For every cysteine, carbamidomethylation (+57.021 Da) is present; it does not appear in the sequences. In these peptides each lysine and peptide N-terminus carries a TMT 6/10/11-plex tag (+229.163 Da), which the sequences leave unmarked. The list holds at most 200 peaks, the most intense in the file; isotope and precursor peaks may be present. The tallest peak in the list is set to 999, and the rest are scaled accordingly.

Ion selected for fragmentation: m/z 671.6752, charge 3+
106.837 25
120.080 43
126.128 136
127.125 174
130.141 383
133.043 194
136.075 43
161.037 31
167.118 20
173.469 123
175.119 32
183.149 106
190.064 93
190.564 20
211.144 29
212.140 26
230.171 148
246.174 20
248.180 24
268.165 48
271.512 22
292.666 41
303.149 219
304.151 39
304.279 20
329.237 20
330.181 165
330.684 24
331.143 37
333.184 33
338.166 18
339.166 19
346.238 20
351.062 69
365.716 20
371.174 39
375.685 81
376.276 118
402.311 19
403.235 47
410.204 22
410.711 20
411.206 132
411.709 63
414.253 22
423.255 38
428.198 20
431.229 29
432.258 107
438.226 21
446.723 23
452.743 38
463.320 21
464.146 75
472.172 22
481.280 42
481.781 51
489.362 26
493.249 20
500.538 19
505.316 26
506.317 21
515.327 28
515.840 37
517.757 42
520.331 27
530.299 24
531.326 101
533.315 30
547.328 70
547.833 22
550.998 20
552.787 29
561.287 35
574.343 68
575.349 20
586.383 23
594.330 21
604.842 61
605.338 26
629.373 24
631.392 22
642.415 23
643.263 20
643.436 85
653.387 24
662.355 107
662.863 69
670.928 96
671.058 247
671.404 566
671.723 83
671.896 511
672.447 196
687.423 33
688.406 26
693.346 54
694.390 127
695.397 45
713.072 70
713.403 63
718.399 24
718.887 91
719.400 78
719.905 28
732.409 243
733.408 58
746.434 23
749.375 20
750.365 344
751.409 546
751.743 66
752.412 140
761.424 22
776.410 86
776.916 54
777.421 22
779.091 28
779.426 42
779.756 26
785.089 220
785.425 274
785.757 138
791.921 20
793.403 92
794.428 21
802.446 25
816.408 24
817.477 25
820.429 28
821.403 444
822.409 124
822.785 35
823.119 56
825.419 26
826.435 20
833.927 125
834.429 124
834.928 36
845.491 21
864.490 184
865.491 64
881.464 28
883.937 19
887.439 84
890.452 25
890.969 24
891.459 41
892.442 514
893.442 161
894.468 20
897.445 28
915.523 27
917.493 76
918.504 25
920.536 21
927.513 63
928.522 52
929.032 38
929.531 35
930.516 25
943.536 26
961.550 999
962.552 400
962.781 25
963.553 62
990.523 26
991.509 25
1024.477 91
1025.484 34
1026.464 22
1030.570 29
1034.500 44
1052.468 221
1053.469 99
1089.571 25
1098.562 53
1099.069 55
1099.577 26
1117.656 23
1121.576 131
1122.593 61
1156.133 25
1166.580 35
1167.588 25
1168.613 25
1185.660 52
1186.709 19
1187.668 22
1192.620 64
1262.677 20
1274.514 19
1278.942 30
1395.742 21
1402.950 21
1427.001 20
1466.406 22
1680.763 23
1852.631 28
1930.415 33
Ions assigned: y1 +R = 175.119, y3 +TG = 333.184, y5 +VV = 531.326, y6 +Y = 694.390, y7 +G = 751.409, y8 +L = 864.490, y9 +P = 961.550, y9++ = 481.280, y10 +C = 1121.576, y10++ = 561.287, y11 +A = 1192.620, b2 +TT = 432.258, b3 +T = 533.315, b4 +C = 693.346, b5 +G = 750.365, b6 +A = 821.403, b7 +A = 892.442, b8 +C = 1052.468, y9-H2O = 943.536, y10-NH3++ = 552.787, b2-H2O = 414.253, a3 = 505.316, a6 = 793.403, a8 = 1024.477, internal PL-CO = 183.149, internal PL = 211.144, internal PLG = 268.165, internal CPL = 371.174, internal CPLG = 428.198, internal PLGY = 431.229, internal PLGYV = 530.299, immonium C(cam) = 133.043, immonium Y = 136.075, intact tag = 230.171, reporter = 126.128, reporter = 127.125, reporter = 130.141, y6 isotope = 695.397, y7 isotope = 752.412, b6 isotope = 822.409, y8 isotope = 865.491, b7 isotope = 893.442, y9 isotope = 962.552, y9 2nd isotope = 963.553, a8 isotope = 1025.484, b8 isotope = 1053.469
Putative peptide: TTTCGAACPLGYVVTGR
Chance of being right: 99%
Modifications: only the fixed ones | Formula: C82[13C]4H142N23[15N]O27S2 | Calculated monoisotopic mass: 2012.0022 Da | Intensity explained: 45% | Bond coverage: 13 of 16 | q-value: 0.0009 | Taxon: Chlamydomonas reinhardtii | Residues the ladder does not order: T1-T2, T15-G16

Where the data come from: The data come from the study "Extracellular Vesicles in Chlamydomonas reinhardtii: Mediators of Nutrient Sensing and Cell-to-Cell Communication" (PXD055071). Taxonomy: Chlamydomonas reinhardtii. Sample details: material: extracellular vesicles from culture medium. Digestion enzyme: trypsin. Peptides were fragmented with HCD and the spectra were recorded on Orbitrap Fusion.